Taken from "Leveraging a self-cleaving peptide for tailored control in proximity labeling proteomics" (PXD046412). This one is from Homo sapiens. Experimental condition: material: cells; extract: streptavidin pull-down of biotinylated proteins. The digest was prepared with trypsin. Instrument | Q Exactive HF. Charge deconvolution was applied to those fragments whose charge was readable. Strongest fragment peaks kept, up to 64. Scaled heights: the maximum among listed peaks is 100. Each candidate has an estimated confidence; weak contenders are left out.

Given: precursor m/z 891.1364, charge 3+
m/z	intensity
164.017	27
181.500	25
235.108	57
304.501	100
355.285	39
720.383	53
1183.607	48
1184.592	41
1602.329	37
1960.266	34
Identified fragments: y6 = 720.383, b11 = 1183.607
Candidates:
- TPVQLDLGDMLAALEKQQQAM(ox)KAR, 50%
- TPVQLDLGDM(ox)LAALEKQQQAMKAR, 10%
The doubt is over which residue is modified.